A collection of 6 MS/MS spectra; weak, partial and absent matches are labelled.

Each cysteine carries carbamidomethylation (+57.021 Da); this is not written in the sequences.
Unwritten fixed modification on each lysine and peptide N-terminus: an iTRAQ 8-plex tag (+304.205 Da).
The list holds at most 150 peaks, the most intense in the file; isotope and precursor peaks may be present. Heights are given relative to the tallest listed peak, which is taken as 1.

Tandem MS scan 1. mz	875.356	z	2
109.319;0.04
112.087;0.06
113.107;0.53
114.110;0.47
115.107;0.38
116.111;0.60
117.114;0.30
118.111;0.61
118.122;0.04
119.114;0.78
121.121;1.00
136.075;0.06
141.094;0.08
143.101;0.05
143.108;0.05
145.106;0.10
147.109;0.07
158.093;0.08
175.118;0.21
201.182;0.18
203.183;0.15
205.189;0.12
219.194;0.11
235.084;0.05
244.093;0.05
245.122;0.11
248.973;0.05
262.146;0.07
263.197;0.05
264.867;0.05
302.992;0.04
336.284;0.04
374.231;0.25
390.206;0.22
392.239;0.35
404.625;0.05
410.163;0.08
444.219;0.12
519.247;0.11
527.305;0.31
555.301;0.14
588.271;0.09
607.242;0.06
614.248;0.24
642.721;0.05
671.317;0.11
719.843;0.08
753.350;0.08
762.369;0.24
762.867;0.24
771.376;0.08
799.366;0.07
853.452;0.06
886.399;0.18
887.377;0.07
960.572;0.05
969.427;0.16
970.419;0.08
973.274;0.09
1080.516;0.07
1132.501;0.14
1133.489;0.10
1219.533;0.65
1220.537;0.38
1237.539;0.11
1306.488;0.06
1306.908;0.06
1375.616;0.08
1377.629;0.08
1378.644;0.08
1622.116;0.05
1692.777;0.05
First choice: SYM(+15.99)SQM(+15.99)S(+79.97)EQSR
Confidence: 80%
Alternative assignments: SYM(+15.99)S(+79.97)QM(+15.99)SEQSR - 15%
Fragment assignments, assuming the first: 112.087 = imm R-NH3; 113.107 = reporter; 114.110 = reporter; 115.107 = reporter; 116.111 = reporter; 117.114 = reporter; 118.111 = reporter; 118.122 = reporter; 119.114 = reporter; 121.121 = reporter; 136.075 = imm Y; 158.093 = y1-NH3; 175.118 = y1; 245.122 = y2-NH3; 262.146 = y2; 390.206 = y3; 392.239 = b1; 519.247 = y4; 527.305 = a2; 555.301 = b2; 588.271 = y5-H3PO4; 1133.489 = b7-H3PO4

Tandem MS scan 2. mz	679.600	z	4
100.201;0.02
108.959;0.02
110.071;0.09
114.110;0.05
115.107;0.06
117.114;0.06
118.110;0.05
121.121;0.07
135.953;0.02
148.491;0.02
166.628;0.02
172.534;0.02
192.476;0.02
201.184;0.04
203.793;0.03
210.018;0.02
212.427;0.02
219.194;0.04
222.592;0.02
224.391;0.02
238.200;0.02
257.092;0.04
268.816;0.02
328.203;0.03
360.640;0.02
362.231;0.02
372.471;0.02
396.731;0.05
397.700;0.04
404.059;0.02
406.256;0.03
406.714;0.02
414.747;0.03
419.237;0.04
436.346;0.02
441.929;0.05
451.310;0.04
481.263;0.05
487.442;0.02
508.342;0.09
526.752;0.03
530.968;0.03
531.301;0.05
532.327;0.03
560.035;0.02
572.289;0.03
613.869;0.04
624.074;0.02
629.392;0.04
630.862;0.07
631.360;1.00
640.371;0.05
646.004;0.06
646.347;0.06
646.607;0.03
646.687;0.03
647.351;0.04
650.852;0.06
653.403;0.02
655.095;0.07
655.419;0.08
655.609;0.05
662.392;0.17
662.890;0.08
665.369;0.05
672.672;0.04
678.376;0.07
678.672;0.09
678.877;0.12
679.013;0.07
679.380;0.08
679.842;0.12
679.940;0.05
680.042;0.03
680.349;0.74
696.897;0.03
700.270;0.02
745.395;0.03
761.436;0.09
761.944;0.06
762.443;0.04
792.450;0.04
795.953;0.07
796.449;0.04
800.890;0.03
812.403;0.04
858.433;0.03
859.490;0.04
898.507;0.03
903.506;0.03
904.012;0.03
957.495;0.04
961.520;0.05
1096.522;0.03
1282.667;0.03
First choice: TSATM(+15.99)SQS(+79.97)PTPHALLHFGK
Confidence: 90%
Alternative assignments: TSATM(+15.99)S(+79.97)QSPTPHALLHFGK - 5%
Fragment assignments, assuming the first: 110.071 = imm H; 114.110 = reporter; 115.107 = reporter; 117.114 = reporter; 118.110 = reporter; 121.121 = reporter; 328.203 = y3++; 396.731 = y4++; 406.256 = b1; 419.237 = int PHAL; 441.929 = y9+++; 451.310 = y1; 508.342 = y2; 613.869 = y8++; 655.095 = parent-H3PO4++++; 662.392 = y9++; 662.890 = y9++ iso1; 665.369 = b4; 761.436 = y11++; 761.944 = y11++ iso1; 762.443 = y11++ iso2; 792.450 = y4; 795.953 = y12-H3PO4++; 796.449 = y12-H3PO4++ iso1; 812.403 = b5; 903.506 = y14-H3PO4++; 904.012 = y14-H3PO4++ iso1; 1096.522 = b8-H3PO4

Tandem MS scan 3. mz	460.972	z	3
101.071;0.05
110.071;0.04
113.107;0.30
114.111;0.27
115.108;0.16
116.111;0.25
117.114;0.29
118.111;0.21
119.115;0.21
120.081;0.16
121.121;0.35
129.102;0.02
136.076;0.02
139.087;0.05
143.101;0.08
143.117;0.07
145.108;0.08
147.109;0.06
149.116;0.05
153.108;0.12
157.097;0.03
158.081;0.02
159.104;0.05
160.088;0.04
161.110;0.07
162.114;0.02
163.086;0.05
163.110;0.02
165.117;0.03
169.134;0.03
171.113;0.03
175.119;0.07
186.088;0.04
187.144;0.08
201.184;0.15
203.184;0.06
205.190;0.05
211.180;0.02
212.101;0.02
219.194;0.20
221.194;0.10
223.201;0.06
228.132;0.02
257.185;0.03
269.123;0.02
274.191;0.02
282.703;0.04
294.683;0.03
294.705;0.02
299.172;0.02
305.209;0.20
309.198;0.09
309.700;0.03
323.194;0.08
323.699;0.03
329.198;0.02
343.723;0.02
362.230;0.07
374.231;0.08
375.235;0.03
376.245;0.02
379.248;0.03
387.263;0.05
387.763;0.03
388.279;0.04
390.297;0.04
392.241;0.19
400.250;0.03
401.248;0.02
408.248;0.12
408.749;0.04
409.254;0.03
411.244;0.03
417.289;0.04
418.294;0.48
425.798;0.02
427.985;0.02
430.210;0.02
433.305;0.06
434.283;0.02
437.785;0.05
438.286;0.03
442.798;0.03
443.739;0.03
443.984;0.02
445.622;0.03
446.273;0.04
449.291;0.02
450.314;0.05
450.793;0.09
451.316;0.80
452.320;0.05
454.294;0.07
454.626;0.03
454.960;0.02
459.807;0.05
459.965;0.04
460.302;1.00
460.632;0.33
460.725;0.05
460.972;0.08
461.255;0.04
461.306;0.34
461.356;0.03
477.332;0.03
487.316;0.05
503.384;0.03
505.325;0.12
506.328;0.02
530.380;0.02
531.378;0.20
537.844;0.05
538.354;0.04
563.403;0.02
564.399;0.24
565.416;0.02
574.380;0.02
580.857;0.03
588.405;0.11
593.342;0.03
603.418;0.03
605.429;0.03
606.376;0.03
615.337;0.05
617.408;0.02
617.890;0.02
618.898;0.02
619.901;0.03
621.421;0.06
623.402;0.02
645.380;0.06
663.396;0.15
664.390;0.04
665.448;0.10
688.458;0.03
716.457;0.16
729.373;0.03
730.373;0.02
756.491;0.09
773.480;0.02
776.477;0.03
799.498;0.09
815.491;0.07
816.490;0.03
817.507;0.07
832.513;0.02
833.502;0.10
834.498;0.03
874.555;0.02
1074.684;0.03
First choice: LLGQTIK
Confidence: 95%
Fragment assignments: 101.071 = imm Q; 113.107 = reporter; 114.111 = reporter; 115.108 = reporter; 116.111 = reporter; 117.114 = reporter; 118.111 = reporter; 119.115 = reporter; 121.121 = reporter; 274.191 = y2-NH3++; 282.703 = y2++; 299.172 = int LGQ; 305.209 = intact tag; 390.297 = a1; 418.294 = b1; 433.305 = y1-H2O; 451.316 = y1; 452.320 = y1 iso1; 460.972 = parent+++; 503.384 = a2; 531.378 = b2; 564.399 = y2; 588.405 = b3; 665.448 = y3; 688.458 = a4; 716.457 = b4; 776.477 = y4-NH3; 799.498 = b5-H2O; 817.507 = b5; 832.513 = y5-H2O; 833.502 = y5-NH3; 834.498 = y5-NH3 iso1

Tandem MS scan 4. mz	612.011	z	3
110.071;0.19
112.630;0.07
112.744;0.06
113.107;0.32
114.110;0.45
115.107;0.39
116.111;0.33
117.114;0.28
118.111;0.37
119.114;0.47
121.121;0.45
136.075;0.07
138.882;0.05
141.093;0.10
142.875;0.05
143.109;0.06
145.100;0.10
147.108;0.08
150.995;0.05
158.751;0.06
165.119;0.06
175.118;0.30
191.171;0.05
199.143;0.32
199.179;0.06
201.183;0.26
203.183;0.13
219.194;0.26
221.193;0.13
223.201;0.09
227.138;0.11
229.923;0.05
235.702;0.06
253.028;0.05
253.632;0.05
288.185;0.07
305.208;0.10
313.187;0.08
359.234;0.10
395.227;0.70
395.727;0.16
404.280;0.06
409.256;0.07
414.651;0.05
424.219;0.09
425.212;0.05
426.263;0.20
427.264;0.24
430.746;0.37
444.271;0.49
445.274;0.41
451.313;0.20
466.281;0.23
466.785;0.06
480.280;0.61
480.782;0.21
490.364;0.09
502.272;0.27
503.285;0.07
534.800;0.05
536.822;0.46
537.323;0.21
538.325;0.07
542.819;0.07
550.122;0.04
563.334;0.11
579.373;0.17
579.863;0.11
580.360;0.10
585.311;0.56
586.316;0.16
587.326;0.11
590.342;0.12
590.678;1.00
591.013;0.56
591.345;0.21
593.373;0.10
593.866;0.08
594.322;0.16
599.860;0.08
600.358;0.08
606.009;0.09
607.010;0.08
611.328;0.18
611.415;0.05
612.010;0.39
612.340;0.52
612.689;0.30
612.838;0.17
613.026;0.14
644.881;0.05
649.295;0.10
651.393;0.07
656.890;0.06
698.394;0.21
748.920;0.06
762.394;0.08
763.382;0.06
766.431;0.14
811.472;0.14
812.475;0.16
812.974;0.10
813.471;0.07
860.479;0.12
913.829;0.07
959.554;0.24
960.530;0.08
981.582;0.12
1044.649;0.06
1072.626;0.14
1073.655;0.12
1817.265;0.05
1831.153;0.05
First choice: NRVDAVLIM(+15.99)GGNVR
Confidence: 99%
Fragment assignments: 113.107 = reporter; 114.110 = reporter; 115.107 = reporter; 116.111 = reporter; 117.114 = reporter; 118.111 = reporter; 119.114 = reporter; 121.121 = reporter; 175.118 = y1; 288.185 = b2++; 395.227 = b4++; 395.727 = b4++ iso1; 430.746 = b5++; 480.280 = b6++; 480.782 = b6++ iso1; 502.272 = y5; 536.822 = b7++; 537.323 = b7++ iso1; 585.311 = y6-CH4SO; 586.316 = y6-CH4SO iso1; 590.678 = parent-CH4SO+++; 591.013 = parent-CH4SO+++ iso1; 591.345 = parent-CH4SO+++ iso2; 606.009 = parent-H2O+++; 612.010 = parent+++; 612.340 = parent+++ iso1; 698.394 = y7-CH4SO; 762.394 = y7; 811.472 = y8-CH4SO; 860.479 = b5; 959.554 = b6; 981.582 = y10-CH4SO; 1072.626 = b7

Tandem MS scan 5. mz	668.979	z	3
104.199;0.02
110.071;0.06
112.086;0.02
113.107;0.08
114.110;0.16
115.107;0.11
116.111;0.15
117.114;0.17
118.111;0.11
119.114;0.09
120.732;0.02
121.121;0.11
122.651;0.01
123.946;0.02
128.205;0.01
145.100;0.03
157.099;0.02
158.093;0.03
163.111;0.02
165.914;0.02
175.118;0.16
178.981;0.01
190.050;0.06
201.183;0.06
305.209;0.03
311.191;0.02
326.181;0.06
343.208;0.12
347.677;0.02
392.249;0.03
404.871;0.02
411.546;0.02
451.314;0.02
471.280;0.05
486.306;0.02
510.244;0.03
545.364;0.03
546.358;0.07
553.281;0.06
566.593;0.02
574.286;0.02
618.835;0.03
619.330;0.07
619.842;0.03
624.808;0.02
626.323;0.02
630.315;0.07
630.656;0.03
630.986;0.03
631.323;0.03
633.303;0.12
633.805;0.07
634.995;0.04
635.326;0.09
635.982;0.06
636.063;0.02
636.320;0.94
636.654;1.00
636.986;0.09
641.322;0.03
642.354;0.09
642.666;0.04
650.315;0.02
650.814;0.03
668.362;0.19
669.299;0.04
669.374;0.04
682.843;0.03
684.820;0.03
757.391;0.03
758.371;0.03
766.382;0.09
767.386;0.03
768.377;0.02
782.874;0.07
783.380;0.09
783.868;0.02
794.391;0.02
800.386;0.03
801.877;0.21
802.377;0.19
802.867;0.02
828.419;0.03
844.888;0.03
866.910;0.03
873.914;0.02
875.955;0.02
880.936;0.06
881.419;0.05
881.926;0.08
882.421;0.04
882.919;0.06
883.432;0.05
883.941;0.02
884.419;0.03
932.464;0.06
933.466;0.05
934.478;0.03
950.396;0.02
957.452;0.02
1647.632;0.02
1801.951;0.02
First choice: SFS(+79.97)GEREADVAEPAR
Confidence: 90%
Alternative assignments: S(+79.97)FSGEREADVAEPAR - 10%
Fragment assignments, assuming the first: 112.086 = imm R-NH3; 113.107 = reporter; 114.110 = reporter; 115.107 = reporter; 116.111 = reporter; 117.114 = reporter; 118.111 = reporter; 119.114 = reporter; 121.121 = reporter; 158.093 = y1-NH3; 175.118 = y1; 305.209 = intact tag; 326.181 = y3-NH3; 343.208 = y3; 633.303 = b9-H3PO4++; 633.805 = b9-H3PO4++ iso1; 636.320 = parent-H3PO4+++; 636.654 = parent-H3PO4+++ iso1; 636.986 = parent-H3PO4+++ iso2; 642.354 = y6; 650.315 = y12++; 650.814 = y12++ iso1; 682.843 = b10-H3PO4++; 684.820 = y13-H3PO4++; 782.874 = b12-H3PO4++; 783.380 = b12-H3PO4++ iso1; 794.391 = b5-H3PO4; 828.419 = y8; 957.452 = y9

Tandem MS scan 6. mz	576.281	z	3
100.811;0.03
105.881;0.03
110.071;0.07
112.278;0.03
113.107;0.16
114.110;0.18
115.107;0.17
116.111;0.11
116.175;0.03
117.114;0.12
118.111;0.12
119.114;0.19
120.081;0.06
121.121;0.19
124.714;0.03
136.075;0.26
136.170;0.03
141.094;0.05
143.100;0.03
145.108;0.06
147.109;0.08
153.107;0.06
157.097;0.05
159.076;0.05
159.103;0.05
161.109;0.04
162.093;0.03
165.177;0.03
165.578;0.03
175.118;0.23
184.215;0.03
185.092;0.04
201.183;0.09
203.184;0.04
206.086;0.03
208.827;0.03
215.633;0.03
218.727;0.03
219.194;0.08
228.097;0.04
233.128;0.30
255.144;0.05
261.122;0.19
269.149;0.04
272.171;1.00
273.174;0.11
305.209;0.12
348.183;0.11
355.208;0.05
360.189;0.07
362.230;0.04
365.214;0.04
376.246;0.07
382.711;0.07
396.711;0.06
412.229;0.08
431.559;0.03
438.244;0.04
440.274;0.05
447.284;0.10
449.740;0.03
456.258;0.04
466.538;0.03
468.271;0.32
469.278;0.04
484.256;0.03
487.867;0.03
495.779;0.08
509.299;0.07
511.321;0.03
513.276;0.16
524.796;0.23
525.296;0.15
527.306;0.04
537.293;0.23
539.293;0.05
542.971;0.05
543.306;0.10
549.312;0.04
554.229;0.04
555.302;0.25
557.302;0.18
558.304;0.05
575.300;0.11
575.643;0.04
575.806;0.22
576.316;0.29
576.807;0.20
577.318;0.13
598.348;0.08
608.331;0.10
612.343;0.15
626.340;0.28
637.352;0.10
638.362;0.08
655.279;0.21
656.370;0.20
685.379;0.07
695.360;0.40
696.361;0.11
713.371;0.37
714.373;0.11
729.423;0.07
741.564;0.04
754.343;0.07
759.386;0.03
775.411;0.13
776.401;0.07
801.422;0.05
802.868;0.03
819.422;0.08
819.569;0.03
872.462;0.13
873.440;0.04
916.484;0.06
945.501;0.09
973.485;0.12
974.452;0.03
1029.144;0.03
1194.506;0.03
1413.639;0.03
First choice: YSASPYVTTT(+79.97)PR
Confidence: 98%
Fragment assignments: 113.107 = reporter; 114.110 = reporter; 115.107 = reporter; 116.111 = reporter; 117.114 = reporter; 118.111 = reporter; 119.114 = reporter; 121.121 = reporter; 136.075 = imm Y; 157.097 = int SP-CO; 159.076 = int SA; 175.118 = y1; 185.092 = int SP; 233.128 = int PY-CO; 255.144 = y2-NH3; 261.122 = int PY; 272.171 = y2; 273.174 = y2 iso1; 305.209 = intact tag; 355.208 = y3-H3PO4; 360.189 = int PYV; 440.274 = a1; 468.271 = b1; 469.278 = b1 iso1; 527.306 = a2; 537.293 = b2-H2O; 554.229 = y4; 555.302 = b2; 557.302 = y5-H3PO4; 558.304 = y5-H3PO4 iso1; 598.348 = a3; 608.331 = b3-H2O; 626.340 = b3; 655.279 = y5; 656.370 = y6-H3PO4; 685.379 = a4; 695.360 = b4-H2O; 696.361 = b4-H2O iso1; 713.371 = b4; 714.373 = b4 iso1; 754.343 = y6; 819.422 = y7-H3PO4; 916.484 = y8-H3PO4; 973.485 = b6

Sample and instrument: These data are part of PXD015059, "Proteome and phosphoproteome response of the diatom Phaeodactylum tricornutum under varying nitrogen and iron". Species: Phaeodactylum tricornutum. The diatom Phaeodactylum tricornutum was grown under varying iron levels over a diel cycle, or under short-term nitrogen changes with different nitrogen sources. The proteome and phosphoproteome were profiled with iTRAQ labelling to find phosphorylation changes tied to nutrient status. The protein sample was treated with trypsin for digestion. Instrument | LTQ Orbitrap Velos.